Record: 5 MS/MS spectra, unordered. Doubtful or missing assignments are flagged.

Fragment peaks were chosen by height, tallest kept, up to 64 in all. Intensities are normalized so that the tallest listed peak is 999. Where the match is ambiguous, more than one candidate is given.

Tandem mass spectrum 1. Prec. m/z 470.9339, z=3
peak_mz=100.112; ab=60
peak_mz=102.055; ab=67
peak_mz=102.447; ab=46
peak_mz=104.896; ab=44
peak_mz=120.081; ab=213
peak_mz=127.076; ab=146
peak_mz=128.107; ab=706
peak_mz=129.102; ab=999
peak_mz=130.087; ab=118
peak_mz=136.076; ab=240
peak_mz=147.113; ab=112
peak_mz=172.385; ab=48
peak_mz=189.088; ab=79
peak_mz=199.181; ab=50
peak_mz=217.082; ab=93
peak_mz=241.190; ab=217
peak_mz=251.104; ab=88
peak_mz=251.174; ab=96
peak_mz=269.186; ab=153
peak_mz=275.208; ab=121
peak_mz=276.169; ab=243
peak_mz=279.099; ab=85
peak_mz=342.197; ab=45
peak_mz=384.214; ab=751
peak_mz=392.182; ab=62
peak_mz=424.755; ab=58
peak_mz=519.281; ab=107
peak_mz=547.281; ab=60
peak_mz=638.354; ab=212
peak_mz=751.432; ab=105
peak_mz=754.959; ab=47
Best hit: (ac)-IIDYIISEFKK
Posterior probability: 0.85
Calculated mass: 1409.7806 Da
Precursor error: -0.5 ppm
Intensity explained: 90%
Backbone bonds with an ion: 7 of 10
Organism: Cupriavidus necator
Measured neutral mass: 1409.780 Da
Fragment assignments: imm E (102.055), imm F (120.081), a1 (128.107), y1-H2O (129.102), y1-NH3 (130.087), imm Y (136.076), y1 (147.113), int(SE-CO) (189.088), int(SE) (217.082), a2 (241.190), int(DY-CO) (251.104), b2-H2O (251.174), b2 (269.186), y2 (275.208), int(FK) (276.169), int(DY) (279.099), b3 (384.214), int(IDY) (392.182), a4 (519.281), b4 (547.281), y5 (638.354), y6 (751.432)

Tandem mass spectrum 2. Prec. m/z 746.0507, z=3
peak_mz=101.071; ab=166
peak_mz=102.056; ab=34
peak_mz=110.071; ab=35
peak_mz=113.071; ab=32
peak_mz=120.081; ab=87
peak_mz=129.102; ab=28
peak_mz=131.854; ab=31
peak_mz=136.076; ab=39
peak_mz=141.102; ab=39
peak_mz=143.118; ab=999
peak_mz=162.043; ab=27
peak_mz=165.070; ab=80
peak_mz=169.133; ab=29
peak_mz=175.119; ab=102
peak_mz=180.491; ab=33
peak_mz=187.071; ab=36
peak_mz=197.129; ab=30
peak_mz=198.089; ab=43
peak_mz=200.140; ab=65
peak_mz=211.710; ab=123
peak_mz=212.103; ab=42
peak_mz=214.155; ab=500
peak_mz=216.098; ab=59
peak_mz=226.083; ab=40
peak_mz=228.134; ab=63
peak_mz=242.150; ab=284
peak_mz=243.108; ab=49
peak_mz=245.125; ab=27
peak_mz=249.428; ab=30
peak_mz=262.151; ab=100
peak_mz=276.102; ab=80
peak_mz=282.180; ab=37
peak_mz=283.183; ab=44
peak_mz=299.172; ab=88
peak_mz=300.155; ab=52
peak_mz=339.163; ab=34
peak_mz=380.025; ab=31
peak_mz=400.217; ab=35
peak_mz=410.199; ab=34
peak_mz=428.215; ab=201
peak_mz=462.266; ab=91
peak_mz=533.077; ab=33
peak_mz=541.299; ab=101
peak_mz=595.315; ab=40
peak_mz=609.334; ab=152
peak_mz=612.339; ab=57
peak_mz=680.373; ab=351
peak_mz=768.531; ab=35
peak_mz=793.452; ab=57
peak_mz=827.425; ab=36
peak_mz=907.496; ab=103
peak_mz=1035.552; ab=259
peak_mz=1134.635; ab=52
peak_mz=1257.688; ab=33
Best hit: (cam)-LAGELASQM(ox)QVQNIAFSLSR
Posterior probability: 0.70
Measured neutral mass: 2235.130 Da
Fragment assignments: imm Q (101.071), imm E (102.056), imm F (120.081), a1 (143.118), y1 (175.119), int(GE) (187.071), int(SQ-H2O) (198.089), int(QV-CO) (200.140), a2 (214.155), int(SQ) (216.098), int(QV) (228.134), b2 (242.150), int(QN) (243.108), y2-NH3 (245.125), y2 (262.151), int(QM(ox)) (276.102), b3 (299.172), int(GEL) (300.155), a4 (400.217), b4-H2O (410.199), b4 (428.215), y4 (462.266), b5 (541.299), y5 (609.334), b6 (612.339), y6 (680.373), y7 (793.452), b8 (827.425), y8 (907.496), y9 (1035.552), y10 (1134.635)

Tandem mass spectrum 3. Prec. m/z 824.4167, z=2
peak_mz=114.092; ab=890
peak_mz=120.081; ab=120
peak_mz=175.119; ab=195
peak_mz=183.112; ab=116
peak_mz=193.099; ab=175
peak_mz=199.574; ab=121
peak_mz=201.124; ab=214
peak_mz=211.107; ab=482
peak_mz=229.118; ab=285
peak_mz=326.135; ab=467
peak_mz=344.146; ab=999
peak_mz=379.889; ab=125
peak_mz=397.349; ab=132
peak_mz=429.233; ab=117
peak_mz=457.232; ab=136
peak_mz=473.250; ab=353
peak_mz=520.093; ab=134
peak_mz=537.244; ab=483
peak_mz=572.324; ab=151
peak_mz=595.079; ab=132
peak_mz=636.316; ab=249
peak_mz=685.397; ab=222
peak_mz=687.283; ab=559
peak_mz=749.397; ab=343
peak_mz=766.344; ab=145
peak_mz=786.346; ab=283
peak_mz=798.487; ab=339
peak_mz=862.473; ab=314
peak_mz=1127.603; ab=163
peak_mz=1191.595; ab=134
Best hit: (ac)-VSDIDDVILVGGM(ox)TR
Posterior probability: 0.90
Calculated mass: 1646.8185 Da
Precursor error: +0.2 ppm
Intensity explained: 84%
Backbone bonds with an ion: 9 of 14
Organism: Cupriavidus necator
Measured neutral mass: 1646.819 Da
Fragment assignments: a1 (114.092), y1 (175.119), a2 (201.124), b2-H2O (211.107), b2 (229.118), b3-H2O (326.135), b3 (344.146), a4 (429.233), b4 (457.232), y5-CH4SO (473.250), y5 (537.244), y6 (636.316), y7-CH4SO (685.397), b6 (687.283), y7 (749.397), b7 (786.346), y8-CH4SO (798.487), y8 (862.473), y11-CH4SO (1127.603), y11 (1191.595)

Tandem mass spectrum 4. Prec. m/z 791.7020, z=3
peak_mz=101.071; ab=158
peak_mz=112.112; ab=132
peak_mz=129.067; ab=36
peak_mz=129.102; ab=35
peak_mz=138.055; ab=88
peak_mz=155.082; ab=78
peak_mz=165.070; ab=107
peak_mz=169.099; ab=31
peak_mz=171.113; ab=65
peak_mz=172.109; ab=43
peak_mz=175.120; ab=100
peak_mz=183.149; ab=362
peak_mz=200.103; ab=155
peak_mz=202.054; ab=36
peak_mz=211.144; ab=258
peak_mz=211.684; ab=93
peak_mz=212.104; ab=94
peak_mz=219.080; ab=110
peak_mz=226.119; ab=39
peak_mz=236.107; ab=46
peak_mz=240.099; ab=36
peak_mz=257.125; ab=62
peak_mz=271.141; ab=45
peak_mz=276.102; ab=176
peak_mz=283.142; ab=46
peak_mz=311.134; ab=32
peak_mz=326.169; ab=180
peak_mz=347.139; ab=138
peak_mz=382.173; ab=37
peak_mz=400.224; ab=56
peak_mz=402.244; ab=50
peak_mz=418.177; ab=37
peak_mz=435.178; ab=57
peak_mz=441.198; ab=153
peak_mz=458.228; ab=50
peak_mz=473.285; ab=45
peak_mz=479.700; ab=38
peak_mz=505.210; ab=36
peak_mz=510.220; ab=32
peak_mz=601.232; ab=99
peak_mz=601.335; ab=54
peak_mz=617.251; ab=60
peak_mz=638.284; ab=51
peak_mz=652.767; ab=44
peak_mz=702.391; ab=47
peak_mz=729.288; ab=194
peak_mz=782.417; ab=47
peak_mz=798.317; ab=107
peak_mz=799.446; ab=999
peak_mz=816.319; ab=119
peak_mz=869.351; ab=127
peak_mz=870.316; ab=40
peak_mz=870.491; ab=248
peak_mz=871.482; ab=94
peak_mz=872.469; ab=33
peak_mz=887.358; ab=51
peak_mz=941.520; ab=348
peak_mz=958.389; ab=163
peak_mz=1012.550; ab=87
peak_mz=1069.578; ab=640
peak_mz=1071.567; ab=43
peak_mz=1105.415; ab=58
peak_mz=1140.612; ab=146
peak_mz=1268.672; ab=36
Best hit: (+26)-LADDC(cam)QSAAM(ox)QAGAAAPTQAGGLR
Posterior probability: 0.85
Calculated mass: 2372.0849 Da
Precursor error: -0.3 ppm
Intensity explained: 82%
Backbone bonds with an ion: 20 of 23
Organism: Cupriavidus necator
Measured neutral mass: 2372.084 Da
Fragment assignments: imm Q (101.071), a1 (112.112), int(AG) (129.067), int(AP) (169.099), int(GL) (171.113), int(QA-CO) (172.109), y1 (175.120), a2 (183.149), int(QA) (200.103), b2 (211.144), int(AM(ox)) (219.080), int(QAG) (257.125), int(AGAA) (271.141), int(M(ox)Q) (276.102), b3 (326.169), int(AM(ox)Q) (347.139), y8²⁺ (400.224), y4 (402.244), int(AAM(ox)Q) (418.177), b4 (441.198), y5 (473.285), b5 (601.232), y6 (601.335), y7 (702.391), b6 (729.288), y8-NH3 (782.417), b7-H2O (798.317), y8 (799.446), b7 (816.319), b8-H2O (869.351), b8-NH3 (870.316), y9 (870.491), b8 (887.358), y10 (941.520), b9 (958.389), y11 (1012.550), y12 (1069.578), b10 (1105.415), y13 (1140.612), y14 (1268.672)

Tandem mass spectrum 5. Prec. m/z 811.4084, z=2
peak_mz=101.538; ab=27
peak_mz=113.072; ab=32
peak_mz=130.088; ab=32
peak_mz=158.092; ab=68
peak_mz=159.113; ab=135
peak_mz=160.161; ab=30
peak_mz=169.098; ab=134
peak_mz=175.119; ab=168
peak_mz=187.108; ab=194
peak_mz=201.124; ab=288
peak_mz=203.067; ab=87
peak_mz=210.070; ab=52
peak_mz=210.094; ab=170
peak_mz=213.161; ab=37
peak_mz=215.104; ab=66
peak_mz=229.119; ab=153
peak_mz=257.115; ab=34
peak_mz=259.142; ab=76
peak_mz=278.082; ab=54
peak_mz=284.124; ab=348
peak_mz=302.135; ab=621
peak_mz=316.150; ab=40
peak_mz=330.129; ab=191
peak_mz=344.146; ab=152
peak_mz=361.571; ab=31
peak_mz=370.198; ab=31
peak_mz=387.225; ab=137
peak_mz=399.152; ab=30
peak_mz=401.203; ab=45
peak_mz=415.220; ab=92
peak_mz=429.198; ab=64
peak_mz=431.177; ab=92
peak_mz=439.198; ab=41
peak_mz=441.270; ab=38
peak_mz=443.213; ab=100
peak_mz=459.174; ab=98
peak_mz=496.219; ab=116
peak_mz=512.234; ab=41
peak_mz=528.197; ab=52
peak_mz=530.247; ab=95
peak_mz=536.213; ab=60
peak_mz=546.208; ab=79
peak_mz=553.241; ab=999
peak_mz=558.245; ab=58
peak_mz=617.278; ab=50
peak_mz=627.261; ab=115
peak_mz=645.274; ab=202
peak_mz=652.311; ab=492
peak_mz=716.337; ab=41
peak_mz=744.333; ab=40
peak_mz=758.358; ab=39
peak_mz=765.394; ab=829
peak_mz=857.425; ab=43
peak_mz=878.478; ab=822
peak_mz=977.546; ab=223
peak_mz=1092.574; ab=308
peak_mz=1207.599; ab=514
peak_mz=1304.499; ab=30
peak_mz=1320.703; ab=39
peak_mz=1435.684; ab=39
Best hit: VSDIDDVILVGGM(diox)TR
Posterior probability: 0.90
Calculated mass: 1620.8029 Da
Precursor error: -0.4 ppm
Intensity explained: 89%
Backbone bonds with an ion: 12 of 14
Organism: Cupriavidus necator
Measured neutral mass: 1620.802 Da
Fragment assignments: y1-NH3 (158.092), a2 (159.113), b2-H2O (169.098), y1 (175.119), b2 (187.108), int(DI-CO) (201.124), int(SD) (203.067), int(VI) (213.161), int(DV) (215.104), int(DI) (229.119), y2-NH3 (259.142), int(GGM(diox)) (278.082), b3-H2O (284.124), b3 (302.135), int(SDI) (316.150), int(DDV) (330.129), int(DID) (344.146), a4 (387.225), b4 (415.220), int(SDID) (431.177), y3 (439.198), int(DVIL) (441.270), int(IDDV) (443.213), int(DIDD) (459.174), y4 (496.219), b5-H2O (512.234), b5 (530.247), y5-NH3 (536.213), y5 (553.241), a6 (617.278), b6-H2O (627.261), b6 (645.274), y6 (652.311), y7 (765.394), b8 (857.425), y8 (878.478), y9 (977.546), y10 (1092.574), y11 (1207.599)

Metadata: Sample organism: Cupriavidus necator H16. Proteins were subjected to digestion with trypsin. Note that the instrument was Q Exactive HF. Charge deconvolution was applied to those fragments whose charge was readable.